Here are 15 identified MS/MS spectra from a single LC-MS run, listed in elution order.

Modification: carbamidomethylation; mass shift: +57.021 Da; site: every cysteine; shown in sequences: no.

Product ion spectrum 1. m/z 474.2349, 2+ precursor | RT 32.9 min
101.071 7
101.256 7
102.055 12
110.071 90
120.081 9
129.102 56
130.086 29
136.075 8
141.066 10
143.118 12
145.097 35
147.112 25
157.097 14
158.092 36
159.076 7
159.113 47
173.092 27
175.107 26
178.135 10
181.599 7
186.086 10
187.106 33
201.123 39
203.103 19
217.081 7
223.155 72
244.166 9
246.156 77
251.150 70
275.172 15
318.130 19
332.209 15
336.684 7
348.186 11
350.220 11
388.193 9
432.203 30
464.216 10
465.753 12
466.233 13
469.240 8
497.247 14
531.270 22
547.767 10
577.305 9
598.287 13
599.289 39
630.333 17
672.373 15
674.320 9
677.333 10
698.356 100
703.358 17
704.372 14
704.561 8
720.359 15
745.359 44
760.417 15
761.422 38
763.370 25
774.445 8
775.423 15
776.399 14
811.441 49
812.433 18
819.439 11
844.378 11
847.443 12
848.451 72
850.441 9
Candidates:
* TTDVVPCR - fairly confident, 90%
Share of listed intensity explained: 13%; Measured neutral mass: 946.455 Da
Ion assignments: y(3) +PCR = 432.20, y(4) +V = 531.27, y(5) +V = 630.33, y(6) +D = 745.36, b(2) +TT = 203.10, b(3) +D = 318.13, y(1)-NH3 = 158.09, a(2) = 175.11

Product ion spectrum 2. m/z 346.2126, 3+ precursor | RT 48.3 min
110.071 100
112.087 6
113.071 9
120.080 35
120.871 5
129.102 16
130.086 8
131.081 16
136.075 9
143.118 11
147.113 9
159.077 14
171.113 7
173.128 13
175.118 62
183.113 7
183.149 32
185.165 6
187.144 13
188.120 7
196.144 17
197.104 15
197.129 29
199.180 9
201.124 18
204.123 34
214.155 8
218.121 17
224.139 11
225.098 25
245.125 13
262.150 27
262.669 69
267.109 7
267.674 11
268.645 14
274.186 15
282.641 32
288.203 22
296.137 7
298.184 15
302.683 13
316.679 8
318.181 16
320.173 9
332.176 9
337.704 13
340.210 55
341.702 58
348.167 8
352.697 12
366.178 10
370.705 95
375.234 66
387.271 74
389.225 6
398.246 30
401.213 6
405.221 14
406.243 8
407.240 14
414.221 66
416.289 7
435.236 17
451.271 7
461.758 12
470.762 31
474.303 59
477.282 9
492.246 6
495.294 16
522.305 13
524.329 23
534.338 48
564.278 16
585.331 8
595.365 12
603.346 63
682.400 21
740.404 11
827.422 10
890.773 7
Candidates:
* QLISAHVLR - confident, 99%
Share of listed intensity explained: 33%; Measured neutral mass: 1035.616 Da
Ion assignments: y(1) +R = 175.12, y(2) +L = 288.20, y(3) +V = 387.27, y(4) +H = 524.33, y(4)(2+) = 262.67, y(5) +A = 595.37, y(5)(2+) = 298.18, y(6) +S = 682.40, y(6)(2+) = 341.70, y(7)(2+) +I = 398.25, b(2)-H2O = 224.14, b(5)-H2O = 495.29, b(6)-H2O(2+) = 316.68, a(2) = 214.16, prec-H2O(3+) = 340.21, internal-SAH = 296.14, immonium H = 110.07, immonium R-NH3 = 112.09

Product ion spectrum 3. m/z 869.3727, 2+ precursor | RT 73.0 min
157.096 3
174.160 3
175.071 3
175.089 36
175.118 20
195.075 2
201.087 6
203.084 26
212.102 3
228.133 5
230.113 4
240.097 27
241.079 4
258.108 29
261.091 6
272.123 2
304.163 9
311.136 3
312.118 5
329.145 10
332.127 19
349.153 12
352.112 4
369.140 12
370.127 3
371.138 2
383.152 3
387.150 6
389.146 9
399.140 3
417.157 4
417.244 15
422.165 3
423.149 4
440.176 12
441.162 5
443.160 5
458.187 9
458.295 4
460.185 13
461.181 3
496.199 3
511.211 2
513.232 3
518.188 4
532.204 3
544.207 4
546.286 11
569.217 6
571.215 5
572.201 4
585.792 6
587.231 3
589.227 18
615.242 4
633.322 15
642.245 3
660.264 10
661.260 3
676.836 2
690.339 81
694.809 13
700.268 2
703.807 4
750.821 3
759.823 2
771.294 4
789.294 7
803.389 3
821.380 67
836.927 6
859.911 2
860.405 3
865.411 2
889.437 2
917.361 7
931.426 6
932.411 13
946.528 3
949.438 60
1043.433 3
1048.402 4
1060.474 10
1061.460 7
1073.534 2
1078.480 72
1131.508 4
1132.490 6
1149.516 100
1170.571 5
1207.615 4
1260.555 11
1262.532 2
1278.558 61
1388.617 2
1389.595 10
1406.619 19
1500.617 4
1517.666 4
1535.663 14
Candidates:
* AMEQEAEQMGSELER - confident, 99%
Share of listed intensity explained: 83%; Measured neutral mass: 1736.731 Da
Ion assignments: y(1) +R = 175.12, y(2) +E = 304.16, y(3) +L = 417.24, y(4) +E = 546.29, y(5) +S = 633.32, y(6) +G = 690.34, y(7) +M = 821.38, y(8) +Q = 949.44, y(9) +E = 1078.48, y(10) +A = 1149.52, y(11) +E = 1278.56, y(12) +Q = 1406.62, y(12)(2+) = 703.81, y(13) +E = 1535.66, b(2) +AM = 203.08, b(3) +E = 332.13, b(4) +Q = 460.19, b(5) +E = 589.23, b(6) +A = 660.26, b(8) +EQ = 917.36, b(9) +M = 1048.40, y(8)-H2O = 931.43, y(8)-NH3 = 932.41, y(9)-H2O = 1060.47, y(9)-NH3 = 1061.46, y(10)-H2O = 1131.51, y(10)-NH3 = 1132.49, y(11)-H2O = 1260.56, y(12)-H2O = 1388.62, y(12)-NH3 = 1389.60, y(12)-H2O(2+) = 694.81, y(13)-NH3(2+) = 759.82, b(4)-NH3 = 443.16, b(5)-H2O = 571.22, b(5)-NH3 = 572.20, b(7)-H2O = 771.29, a(2) = 175.09, internal-EA = 201.09, internal-EQ-CO = 230.11, internal-EQ-H2O = 240.10, internal-EQ = 258.11, internal-ME = 261.09, internal-QEA-H2O = 311.14, internal-QEA = 329.15, internal-EQE-H2O = 369.14, internal-MEQ-H2O = 371.14, internal-EQE = 387.15, internal-MEQ = 389.15, internal-EQEA = 458.19, internal-MEQE = 518.19

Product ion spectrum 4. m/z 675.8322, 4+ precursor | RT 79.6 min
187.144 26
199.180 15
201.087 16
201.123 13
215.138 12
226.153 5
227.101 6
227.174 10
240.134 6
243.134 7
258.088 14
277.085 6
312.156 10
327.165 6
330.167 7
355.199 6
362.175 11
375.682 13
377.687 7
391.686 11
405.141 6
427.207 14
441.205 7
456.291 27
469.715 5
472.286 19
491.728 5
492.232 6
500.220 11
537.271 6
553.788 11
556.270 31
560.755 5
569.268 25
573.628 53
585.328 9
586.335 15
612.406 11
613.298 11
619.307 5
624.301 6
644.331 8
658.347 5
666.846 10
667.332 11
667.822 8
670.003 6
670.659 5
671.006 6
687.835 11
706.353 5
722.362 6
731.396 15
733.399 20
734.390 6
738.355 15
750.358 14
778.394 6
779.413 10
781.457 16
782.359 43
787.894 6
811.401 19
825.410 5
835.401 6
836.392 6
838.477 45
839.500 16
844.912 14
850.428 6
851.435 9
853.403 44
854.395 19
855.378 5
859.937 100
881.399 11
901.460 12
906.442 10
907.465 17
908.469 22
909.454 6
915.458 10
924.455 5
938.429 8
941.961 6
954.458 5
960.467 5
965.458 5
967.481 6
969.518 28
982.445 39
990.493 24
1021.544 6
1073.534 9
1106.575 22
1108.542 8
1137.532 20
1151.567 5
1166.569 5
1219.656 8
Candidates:
* KPEGSGPEAEPCLELHMGPVEPLAR - confident, 99%
Share of listed intensity explained: 52%; Measured neutral mass: 2699.300 Da
Ion assignments: y(4) = 456.29, y(5) +E = 585.33, y(7) +PV = 781.46, y(8) +G = 838.48, y(9) +M = 969.52, y(10) +H = 1106.58, y(10)(2+) = 553.79, y(11) +L = 1219.66, y(13)(2+) +LE = 731.40, y(14)(2+) +C = 811.40, y(15)(2+) +P = 859.94, y(15)(3+) = 573.63, y(16)(2+) +E = 924.46, b(2) +KP = 226.15, b(3) +E = 355.20, b(6) +GSG = 556.27, b(7)(2+) +P = 327.17, b(8) +E = 782.36, b(8)(2+) = 391.69, b(9) +A = 853.40, b(9)(2+) = 427.21, b(10) +E = 982.45, b(10)(2+) = 491.73, y(15)-NH3(2+) = 851.44, y(16)-H2O(2+) = 915.46, b(9)-H2O = 835.40, a(9) = 825.41, internal-EA = 201.09, internal-LE-CO = 215.14, internal-PE = 227.10, internal-LE = 243.13, internal-PC = 258.09, internal-EPCL = 500.22, internal-PCLEL = 613.30, internal-PCLELH = 750.36, b(10)(2+) 13C = 492.23

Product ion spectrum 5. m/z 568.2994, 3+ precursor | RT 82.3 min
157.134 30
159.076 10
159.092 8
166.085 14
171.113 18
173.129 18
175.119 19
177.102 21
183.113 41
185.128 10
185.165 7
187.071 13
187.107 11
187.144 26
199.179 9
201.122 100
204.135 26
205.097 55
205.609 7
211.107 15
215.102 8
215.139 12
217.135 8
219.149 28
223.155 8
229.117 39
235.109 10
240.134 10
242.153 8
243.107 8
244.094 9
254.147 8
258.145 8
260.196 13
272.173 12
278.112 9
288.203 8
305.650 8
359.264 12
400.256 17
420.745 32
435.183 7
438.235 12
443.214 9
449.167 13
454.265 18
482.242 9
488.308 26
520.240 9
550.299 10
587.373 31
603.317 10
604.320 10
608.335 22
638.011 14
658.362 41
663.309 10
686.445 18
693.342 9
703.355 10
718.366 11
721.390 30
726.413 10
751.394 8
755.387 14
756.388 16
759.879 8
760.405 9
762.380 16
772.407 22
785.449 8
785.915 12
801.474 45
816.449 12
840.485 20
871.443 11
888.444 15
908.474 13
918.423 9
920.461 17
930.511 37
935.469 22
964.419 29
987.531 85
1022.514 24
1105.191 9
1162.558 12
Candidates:
* ALLKDPFYM[+15.9949]GLYQK - fairly confident, 90%
Share of listed intensity explained: 13%; Measured neutral mass: 1701.876 Da
Ion assignments: y(3) +YQK = 438.24, y(5) +GL = 608.34, y(6) +M[+15.9949] = 755.39, y(7) +Y = 918.42, y(9) +PF = 1162.56, y(11)(2+) +KD = 703.36, y(12)(2+) +L = 759.88, b(2) +AL = 185.13, b(7) = 785.45, y(2)-NH3 = 258.15, y(3)-NH3(2+) = 211.11, b(8)-H2O = 930.51, a(2) = 157.13
Likely co-fragmented peptide: FGEDVVEVIK, charge 2, m/z 567.80; its peaks: b(2) = 205.10, y(2) = 260.20, y(3) = 359.26, b(4) = 449.17, y(4) = 488.31, y(5) = 587.37, y(6) = 686.45, y(7) = 801.47, y(9) = 987.53

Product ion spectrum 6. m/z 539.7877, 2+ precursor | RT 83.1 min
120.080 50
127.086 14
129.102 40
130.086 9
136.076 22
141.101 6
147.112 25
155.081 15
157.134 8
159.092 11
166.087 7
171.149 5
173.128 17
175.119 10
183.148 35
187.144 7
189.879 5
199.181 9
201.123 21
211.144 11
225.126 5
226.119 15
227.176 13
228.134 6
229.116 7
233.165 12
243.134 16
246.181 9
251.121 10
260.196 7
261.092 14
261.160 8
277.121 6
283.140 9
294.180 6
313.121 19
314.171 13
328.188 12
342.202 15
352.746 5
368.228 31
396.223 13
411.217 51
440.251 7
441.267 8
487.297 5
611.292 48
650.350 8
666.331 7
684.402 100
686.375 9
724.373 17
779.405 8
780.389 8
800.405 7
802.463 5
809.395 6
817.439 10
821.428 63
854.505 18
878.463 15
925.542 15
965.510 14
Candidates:
* LSVEGFALDK - fairly confident, 90%
Share of listed intensity explained: 25%; Measured neutral mass: 1077.561 Da
Ion assignments: y(1) +K = 147.11, y(6) = 650.35, y(7) +E = 779.41, y(8) +V = 878.46, b(2) +LS = 201.12, b(8) = 817.44, y(1)-H2O = 129.10, y(1)-NH3 = 130.09, b(4)-H2O = 411.22, a(2) = 173.13, immonium F = 120.08
Likely co-fragmented peptide: GPAGLPADLLR, charge 2, m/z 540.31; its peaks: b(2) = 155.08, y(1) = 175.12, b(3) = 226.12, b(4) = 283.14, b(5) = 396.22, y(6) = 684.40, y(8) = 854.51, y(9) = 925.54

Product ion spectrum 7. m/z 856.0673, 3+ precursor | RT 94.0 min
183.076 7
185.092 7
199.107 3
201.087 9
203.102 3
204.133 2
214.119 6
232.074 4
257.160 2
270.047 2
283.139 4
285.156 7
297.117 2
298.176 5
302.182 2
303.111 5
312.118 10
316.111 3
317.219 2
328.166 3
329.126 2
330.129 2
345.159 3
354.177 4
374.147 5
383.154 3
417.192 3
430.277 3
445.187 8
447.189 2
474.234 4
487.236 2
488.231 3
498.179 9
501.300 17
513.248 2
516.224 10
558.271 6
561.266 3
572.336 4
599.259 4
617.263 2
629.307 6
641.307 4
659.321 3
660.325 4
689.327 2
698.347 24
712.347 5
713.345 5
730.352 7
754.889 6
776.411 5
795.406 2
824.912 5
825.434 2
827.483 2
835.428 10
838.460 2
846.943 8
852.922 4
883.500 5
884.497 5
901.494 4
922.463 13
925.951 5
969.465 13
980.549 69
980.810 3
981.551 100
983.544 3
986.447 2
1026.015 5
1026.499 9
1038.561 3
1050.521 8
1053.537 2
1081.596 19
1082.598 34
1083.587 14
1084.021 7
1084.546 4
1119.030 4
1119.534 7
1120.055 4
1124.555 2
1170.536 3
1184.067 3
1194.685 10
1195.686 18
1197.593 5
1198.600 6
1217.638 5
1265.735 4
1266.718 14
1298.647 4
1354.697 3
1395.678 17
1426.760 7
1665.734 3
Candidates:
* EAEADLSFDSFHSTQTDLAPSLGK - fairly confident, 90%
Share of listed intensity explained: 17%; Measured neutral mass: 2565.180 Da
Ion assignments: y(2) +GK = 204.13, y(3) +L = 317.22, y(5) +PS = 501.30, y(6) +A = 572.34, y(9) +TDL = 901.49, y(12) +STQ = 1217.64, y(13) +H = 1354.70, y(17)(2+) = 925.95, y(18)(2+) +S = 969.47, y(19)(2+) +L = 1026.02, y(21)(2+) +AD = 1119.03, b(2) +EA = 201.09, b(3) +E = 330.13, b(15) = 1665.73, y(9)-H2O = 883.50, b(2)-H2O = 183.08, b(3)-H2O = 312.12, b(4)-H2O = 383.15, b(5)-H2O = 498.18, y(9)-H2O 13C = 884.50, y(21)(2+) 13C = 1119.53
Likely co-fragmented peptide: AAAACALTPGPLADLAAR, charge 2, m/z 855.45; its peaks: b(3) = 214.12, b(4) = 285.16, y(4) = 430.28, b(5) = 445.19, b(6) = 516.22, b(7) = 629.31, b(8) = 730.35, y(10) = 980.55, y(11) = 1081.60, y(12) = 1194.69

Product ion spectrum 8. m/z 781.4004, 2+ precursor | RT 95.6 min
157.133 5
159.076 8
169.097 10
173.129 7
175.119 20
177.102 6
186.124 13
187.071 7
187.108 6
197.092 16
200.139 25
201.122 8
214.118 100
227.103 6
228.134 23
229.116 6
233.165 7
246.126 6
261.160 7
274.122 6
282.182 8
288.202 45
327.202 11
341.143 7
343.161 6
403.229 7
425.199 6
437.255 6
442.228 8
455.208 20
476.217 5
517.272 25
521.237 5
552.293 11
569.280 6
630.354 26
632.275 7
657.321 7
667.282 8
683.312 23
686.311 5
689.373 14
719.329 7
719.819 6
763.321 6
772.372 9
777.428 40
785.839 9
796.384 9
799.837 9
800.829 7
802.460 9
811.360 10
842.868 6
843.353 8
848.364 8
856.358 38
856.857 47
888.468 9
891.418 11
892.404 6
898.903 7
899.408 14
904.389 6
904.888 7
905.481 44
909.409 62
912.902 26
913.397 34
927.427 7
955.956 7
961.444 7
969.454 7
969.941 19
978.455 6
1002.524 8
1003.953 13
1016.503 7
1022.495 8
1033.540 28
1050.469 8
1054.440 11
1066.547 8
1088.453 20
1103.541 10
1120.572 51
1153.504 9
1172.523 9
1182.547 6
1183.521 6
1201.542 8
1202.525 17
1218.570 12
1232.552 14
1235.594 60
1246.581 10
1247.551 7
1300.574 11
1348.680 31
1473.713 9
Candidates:
* VNLDSQQFLNDLR - confident, 99%
Share of listed intensity explained: 39%; Measured neutral mass: 1560.786 Da
Ion assignments: y(1) +R = 175.12, y(2) +L = 288.20, y(3) +D = 403.23, y(4) +N = 517.27, y(5) +L = 630.35, y(6) +F = 777.43, y(7) +Q = 905.48, y(8) +Q = 1033.54, y(9) +S = 1120.57, y(10) +D = 1235.59, y(11) +L = 1348.68, b(2) +VN = 214.12, b(3) +L = 327.20, b(4) +D = 442.23, b(6) +SQ = 657.32, y(9)-NH3 = 1103.54, y(10)-NH3 = 1218.57, b(2)-NH3 = 197.09, b(4)-NH3 = 425.20, a(2) = 186.12, internal-NLD = 343.16

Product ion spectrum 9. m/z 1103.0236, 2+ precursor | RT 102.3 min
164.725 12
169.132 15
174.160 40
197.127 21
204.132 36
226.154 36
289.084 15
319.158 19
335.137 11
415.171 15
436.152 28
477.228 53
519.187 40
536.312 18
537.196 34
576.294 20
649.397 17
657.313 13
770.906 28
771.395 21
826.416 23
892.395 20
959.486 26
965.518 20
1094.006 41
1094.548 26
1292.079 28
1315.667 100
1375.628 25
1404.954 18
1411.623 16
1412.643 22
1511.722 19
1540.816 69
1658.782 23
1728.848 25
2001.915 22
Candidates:
* [+42.0106]-MDFTQPKPAAALCGVVSADGK - fairly confident, 90%
Share of listed intensity explained: 56%; Measured neutral mass: 2204.033 Da
Ion assignments: y(2) +GK = 204.13, y(3) +D = 319.16, y(5) +SA = 477.23, y(6) +V = 576.29, y(14) = 1315.67, y(16) +PK = 1540.82, y(16)(2+) = 770.91, b(2) +[+42.0106]-MD = 289.08, b(3) +F = 436.15, b(4) +T = 537.20, b(16) = 1728.85, b(19) +SAD = 2001.92, y(17)-NH3(2+) = 826.42, b(4)-H2O = 519.19, internal-PK = 226.15, internal-PKPAAA = 536.31

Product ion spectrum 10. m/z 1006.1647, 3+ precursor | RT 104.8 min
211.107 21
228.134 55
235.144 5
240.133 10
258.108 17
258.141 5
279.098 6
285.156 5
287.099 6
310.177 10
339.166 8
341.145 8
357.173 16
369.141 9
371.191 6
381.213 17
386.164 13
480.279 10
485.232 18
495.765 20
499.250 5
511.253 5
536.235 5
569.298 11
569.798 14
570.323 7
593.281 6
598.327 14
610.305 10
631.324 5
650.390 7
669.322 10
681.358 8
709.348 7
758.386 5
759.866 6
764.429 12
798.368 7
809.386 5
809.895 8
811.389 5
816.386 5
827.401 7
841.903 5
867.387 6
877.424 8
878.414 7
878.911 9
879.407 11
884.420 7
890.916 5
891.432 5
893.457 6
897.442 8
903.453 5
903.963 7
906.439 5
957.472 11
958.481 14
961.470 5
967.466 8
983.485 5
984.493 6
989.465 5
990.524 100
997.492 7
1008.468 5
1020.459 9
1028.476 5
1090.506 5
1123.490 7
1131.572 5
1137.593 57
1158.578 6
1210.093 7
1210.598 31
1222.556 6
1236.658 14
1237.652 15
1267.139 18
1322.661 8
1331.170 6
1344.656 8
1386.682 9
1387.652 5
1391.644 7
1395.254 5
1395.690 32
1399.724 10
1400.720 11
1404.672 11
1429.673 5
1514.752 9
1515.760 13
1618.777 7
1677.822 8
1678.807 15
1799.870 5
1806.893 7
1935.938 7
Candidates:
* VQEQLGNDVVEKYDYVFPENGLVAYK - confident, 99%
Share of listed intensity explained: 58%; Measured neutral mass: 3015.472 Da
Ion assignments: y(2) +YK = 310.18, y(3) +A = 381.21, y(4) +V = 480.28, y(6) +GL = 650.39, y(7) +N = 764.43, y(8) +E = 893.46, y(9) +P = 990.52, y(9)(2+) = 495.77, y(10) +F = 1137.59, y(10)(2+) = 569.30, y(11) +V = 1236.66, y(12) +Y = 1399.72, y(13) +D = 1514.75, y(14) +Y = 1677.82, y(15)(2+) +K = 903.45, y(21)(2+) = 1210.09, b(2) +VQ = 228.13, b(3) +E = 357.17, b(4) +Q = 485.23, b(5) +L = 598.33, b(8) +GND = 884.42, b(9) +V = 983.49, b(14)(2+) = 809.39, b(15)(2+) +Y = 890.92, y(24)-NH3(2+) = 1386.68, b(2)-NH3 = 211.11, b(3)-H2O = 339.17, b(8)-NH3 = 867.39, b(12)-NH3 = 1322.66, a(5) = 570.32, internal-QE = 258.11, internal-YD = 279.10, internal-LGN = 285.16, internal-GND = 287.10, internal-PEN = 341.15, internal-EQL = 371.19, internal-QEQ = 386.16, internal-QEQL = 499.25, internal-PENGL = 511.25, internal-EKYD = 536.24, y(10)(2+) 13C = 569.80, y(11) 13C = 1237.65, y(12) 13C = 1400.72, y(13) 13C = 1515.76

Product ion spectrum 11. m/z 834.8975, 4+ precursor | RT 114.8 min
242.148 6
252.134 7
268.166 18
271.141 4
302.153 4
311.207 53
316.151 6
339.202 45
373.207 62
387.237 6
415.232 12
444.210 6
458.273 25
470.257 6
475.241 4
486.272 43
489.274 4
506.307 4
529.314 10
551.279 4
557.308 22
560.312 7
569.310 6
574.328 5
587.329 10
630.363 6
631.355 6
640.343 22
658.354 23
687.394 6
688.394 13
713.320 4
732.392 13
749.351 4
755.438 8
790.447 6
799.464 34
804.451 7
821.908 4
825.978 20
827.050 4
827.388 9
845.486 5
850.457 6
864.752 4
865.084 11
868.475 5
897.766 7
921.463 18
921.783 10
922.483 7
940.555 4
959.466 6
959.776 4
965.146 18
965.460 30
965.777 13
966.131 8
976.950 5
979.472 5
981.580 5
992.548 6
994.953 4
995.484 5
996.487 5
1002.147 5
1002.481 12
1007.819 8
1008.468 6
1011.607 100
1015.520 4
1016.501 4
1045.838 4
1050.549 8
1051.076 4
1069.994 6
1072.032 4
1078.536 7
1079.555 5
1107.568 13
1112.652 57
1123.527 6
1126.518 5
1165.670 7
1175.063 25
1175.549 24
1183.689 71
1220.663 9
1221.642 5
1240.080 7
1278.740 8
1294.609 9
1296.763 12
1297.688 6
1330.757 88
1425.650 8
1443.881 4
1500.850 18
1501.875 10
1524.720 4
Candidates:
* SDLQMAVLSFEKDDDNNGHIDFITAASNLR - fairly confident, 90%
Share of listed intensity explained: 13%; Measured neutral mass: 3335.561 Da
Ion assignments: y(4) = 489.27, y(5) +A = 560.31, y(6) +A = 631.36, y(7) +T = 732.39, y(8) +I = 845.49, y(9) +F = 992.55, y(10) +D = 1107.57, y(11) +I = 1220.66, y(15)(2+) = 821.91, y(22)(2+) = 1240.08, y(22)(3+) = 827.05, y(23)(3+) +L = 864.75, y(24)(3+) +V = 897.77, y(25)(3+) +A = 921.46, y(26)(3+) +M = 965.15, y(27)(3+) +Q = 1007.82, b(3) +SDL = 316.15, b(4) +Q = 444.21, b(23)-NH3(2+) = 1294.61, y(22)(3+) 13C = 827.39, y(23)(3+) 13C = 865.08
Likely co-fragmented peptide: GPPLGEGEELVMDEEAYVLYHR, charge 3, m/z 835.06; its peaks: b(3) = 252.13, y(3) = 475.24, b(6) = 551.28, y(5) = 687.39, y(6) = 850.46, b(10) = 979.47, b(11) = 1078.54, y(11) = 1425.65, y(12) = 1524.72

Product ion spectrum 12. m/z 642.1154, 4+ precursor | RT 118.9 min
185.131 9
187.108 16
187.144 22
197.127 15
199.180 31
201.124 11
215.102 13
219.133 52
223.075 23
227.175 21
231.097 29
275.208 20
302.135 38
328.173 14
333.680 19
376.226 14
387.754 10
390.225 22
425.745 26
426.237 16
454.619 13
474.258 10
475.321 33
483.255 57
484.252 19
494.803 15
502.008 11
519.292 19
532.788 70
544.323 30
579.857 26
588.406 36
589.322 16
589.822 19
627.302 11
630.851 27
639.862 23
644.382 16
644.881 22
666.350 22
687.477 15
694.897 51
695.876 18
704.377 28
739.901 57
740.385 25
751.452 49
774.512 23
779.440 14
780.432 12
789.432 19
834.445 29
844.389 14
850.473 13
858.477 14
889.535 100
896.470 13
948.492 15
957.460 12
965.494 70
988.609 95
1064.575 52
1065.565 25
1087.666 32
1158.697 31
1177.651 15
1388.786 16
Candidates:
* TKVHAELADVLTEAVVDSVLSIKK - confident, 99%
Share of listed intensity explained: 76%; Measured neutral mass: 2564.432 Da
Ion assignments: y(2) +KK = 275.21, y(4) +SI = 475.32, y(5) +L = 588.41, y(6) +V = 687.48, y(7) +S = 774.51, y(7)(2+) = 387.75, y(8) +D = 889.54, y(9) +V = 988.61, y(9)(2+) = 494.80, y(10) +V = 1087.67, y(11) +A = 1158.70, y(11)(2+) = 579.86, y(12)(2+) +E = 644.38, y(13) +T = 1388.79, y(13)(2+) = 694.90, y(14)(2+) +L = 751.45, y(16)(2+) +DV = 858.48, b(6) = 666.35, b(6)(2+) = 333.68, b(7) +L = 779.44, b(7)(2+) = 390.23, b(8) +A = 850.47, b(8)(2+) = 425.75, b(9) +D = 965.49, b(9)(2+) = 483.26, b(10) +V = 1064.58, b(10)(2+) = 532.79, b(11) +L = 1177.65, b(11)(2+) = 589.32, b(12)(2+) +T = 639.86, b(13)(2+) +E = 704.38, b(14)(2+) +A = 739.90, b(15)(2+) +V = 789.43, b(17)(2+) +VD = 896.47, b(9)-NH3 = 948.49, b(9)-H2O(2+) = 474.26, b(12)-H2O(2+) = 630.85, b(13)-NH3(2+) = 695.88, b(15)-H2O(2+) = 780.43, internal-SV = 187.11, internal-LS = 201.12, internal-DV = 215.10, internal-TE = 231.10, internal-TEA = 302.14, b(11)(2+) 13C = 589.82, y(12)(2+) 13C = 644.88

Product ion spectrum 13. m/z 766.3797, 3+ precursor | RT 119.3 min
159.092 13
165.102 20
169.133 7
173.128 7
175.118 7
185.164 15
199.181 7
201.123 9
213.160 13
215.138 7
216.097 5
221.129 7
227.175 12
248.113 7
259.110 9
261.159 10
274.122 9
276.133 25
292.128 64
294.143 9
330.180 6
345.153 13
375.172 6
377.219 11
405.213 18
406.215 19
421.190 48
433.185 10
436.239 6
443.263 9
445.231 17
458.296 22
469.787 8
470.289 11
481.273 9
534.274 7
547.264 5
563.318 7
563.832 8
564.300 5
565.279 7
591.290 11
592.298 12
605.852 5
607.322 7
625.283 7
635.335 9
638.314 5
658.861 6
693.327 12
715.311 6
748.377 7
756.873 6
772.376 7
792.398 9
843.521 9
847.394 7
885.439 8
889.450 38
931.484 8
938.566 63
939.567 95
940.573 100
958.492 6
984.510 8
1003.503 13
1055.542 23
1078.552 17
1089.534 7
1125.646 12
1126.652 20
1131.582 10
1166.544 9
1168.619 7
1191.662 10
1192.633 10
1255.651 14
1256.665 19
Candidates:
* IVFPNANEVFYNPVQEFNR - confident, 99%
Share of listed intensity explained: 16%; Measured neutral mass: 2296.117 Da
Ion assignments: y(1) +R = 175.12, y(3) +FN = 436.24, y(4) +E = 565.28, y(5) +Q = 693.33, y(6) +V = 792.40, y(7) +P = 889.45, y(7)(2+) = 445.23, y(8) +N = 1003.50, y(9) +Y = 1166.54, b(2) +IV = 213.16, b(8) = 885.44, b(9) +V = 984.51, b(10) +F = 1131.58, y(4)-H2O = 547.26, a(2) = 185.16
Likely co-fragmented peptide: SGFLWPGLNVPLTK, charge 2, m/z 764.93; its peaks: b(3) = 292.13, b(4) = 405.21, y(4) = 458.30, b(5) = 591.29, y(9) = 938.57, b(11) = 1168.62

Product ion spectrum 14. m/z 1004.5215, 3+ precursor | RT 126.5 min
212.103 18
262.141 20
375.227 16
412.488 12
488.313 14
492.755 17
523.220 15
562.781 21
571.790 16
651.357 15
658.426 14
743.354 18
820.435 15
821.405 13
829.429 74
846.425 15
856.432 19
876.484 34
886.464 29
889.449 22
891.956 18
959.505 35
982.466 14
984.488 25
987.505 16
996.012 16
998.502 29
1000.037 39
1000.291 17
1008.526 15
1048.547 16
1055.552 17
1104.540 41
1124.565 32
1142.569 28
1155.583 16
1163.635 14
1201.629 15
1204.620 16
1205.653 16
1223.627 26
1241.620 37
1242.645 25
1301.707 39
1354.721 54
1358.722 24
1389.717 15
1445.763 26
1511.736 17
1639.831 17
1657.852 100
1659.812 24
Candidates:
* KDELEQLQASVLPDSGPSLQSMGLLLDK - confident, 99%
Share of listed intensity explained: 62%; Measured neutral mass: 3010.543 Da
Ion assignments: y(2) +DK = 262.14, y(3) +L = 375.23, y(4) +L = 488.31, y(6) +GL = 658.43, y(8) +SM = 876.48, y(12) = 1301.71, y(12)(2+) = 651.36, y(13) +G = 1358.72, y(14) +S = 1445.76, y(16) +PD = 1657.85, y(16)(2+) = 829.43, b(6) = 743.35, b(7) +L = 856.43, b(8) +Q = 984.49, b(8)(2+) = 492.76, b(9) +A = 1055.55, b(10) +S = 1142.57, b(10)(2+) = 571.79, b(11) +V = 1241.62, b(12) +L = 1354.72, y(9)-NH3 = 987.51, y(16)-H2O = 1639.83, y(16)-H2O(2+) = 820.44, b(10)-H2O = 1124.57, b(10)-H2O(2+) = 562.78, b(11)-H2O = 1223.63, b(19)-NH3(2+) = 996.01, prec-H2O(3+) = 998.50

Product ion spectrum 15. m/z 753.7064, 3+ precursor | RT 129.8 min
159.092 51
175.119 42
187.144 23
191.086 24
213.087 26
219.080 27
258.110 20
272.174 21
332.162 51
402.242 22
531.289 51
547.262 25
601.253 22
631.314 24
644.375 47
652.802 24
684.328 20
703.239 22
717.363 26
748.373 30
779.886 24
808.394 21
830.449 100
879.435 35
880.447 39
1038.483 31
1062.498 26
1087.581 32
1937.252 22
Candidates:
* SMILWAPDEESGIWLEQVR - fairly confident, 90%
Share of listed intensity explained: 53%; Measured neutral mass: 2258.097 Da
Ion assignments: y(1) +R = 175.12, y(3) +QV = 402.24, y(4) +E = 531.29, y(5) +L = 644.38, y(6) +W = 830.45, y(9) +SGI = 1087.58, b(2) +SM = 219.08, b(3) +I = 332.16, a(2) = 191.09, internal-PD = 213.09, internal-EQ = 258.11, immonium W = 159.09

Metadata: The biological material was derived from Cricetulus griseus. Recorded for this sample: strain: CHO-K1 (monoclonal antibody producing); material: cells; medium: SFM-II; treatment: 37 °C (no shift). Protease: trypsin. Acquisition: HCD on Orbitrap Eclipse.